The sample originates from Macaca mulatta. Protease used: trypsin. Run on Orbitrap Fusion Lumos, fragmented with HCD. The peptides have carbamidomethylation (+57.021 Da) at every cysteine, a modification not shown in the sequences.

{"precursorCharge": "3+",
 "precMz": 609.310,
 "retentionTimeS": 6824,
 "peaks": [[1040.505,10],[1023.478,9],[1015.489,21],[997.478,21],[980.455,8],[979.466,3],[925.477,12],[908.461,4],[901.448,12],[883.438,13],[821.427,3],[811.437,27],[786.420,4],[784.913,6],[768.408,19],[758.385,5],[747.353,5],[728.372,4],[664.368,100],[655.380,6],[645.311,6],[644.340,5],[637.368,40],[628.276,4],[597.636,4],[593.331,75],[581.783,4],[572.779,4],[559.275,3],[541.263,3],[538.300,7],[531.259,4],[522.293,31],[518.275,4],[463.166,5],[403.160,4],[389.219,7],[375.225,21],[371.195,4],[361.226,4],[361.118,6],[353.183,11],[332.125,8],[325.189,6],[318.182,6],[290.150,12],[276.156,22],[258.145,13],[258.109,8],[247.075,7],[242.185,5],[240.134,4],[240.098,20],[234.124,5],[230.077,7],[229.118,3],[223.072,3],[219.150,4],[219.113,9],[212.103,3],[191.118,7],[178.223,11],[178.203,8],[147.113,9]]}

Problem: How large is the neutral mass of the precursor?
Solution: 1824.908 Da, the result of (m/z minus 1.00728) times 3.

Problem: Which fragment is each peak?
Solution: 147.11 (y1); 276.16 (y2); 375.23 (y3); 522.29 (y4); 593.33 (y5); 664.37 (y6); 811.44 (y7); 925.48 (y8); 1040.51 (y9); 728.37 (y13++); 784.91 (y14++); 258.11 (b2); 371.20 (b3); 655.38 (b6); 786.42 (b7); 901.45 (b8); 1015.49 (b9); 581.78 (b10++); 258.15 (y2-H2O); 908.46 (y8-NH3); 1023.48 (y9-NH3); 240.10 (b2-H2O); 353.18 (b3-H2O); 538.30 (b5-H2O); 637.37 (b6-H2O); 768.41 (b7-H2O); 883.44 (b8-H2O); 997.48 (b9-H2O); 572.78 (b10-H2O++); 191.12 (int(FA-CO)); 219.11 (int(FA)); 229.12 (int(VE)); 230.08 (int(DN)); 242.19 (int(LK)); 247.08 (int(MD)); 290.15 (int(FAA)); 318.18 (int(AFV)); 361.12 (int(MDN)); 389.22 (int(AAFV))

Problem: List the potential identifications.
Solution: EQLKGVMDNFAAFVEK (0.99)

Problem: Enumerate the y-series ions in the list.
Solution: y1, y2, y3, y4, y5, y6, y7, y8, y9, y13 and y14.

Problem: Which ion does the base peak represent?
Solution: The peak at m/z 664.368 belongs to y6, i.e. the last 6 residues (AAFVEK), charge 1+.

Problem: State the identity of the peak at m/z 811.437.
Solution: Peak at m/z 811.437, assigned y7: the last 7 residues (FAAFVEK), charge 1+.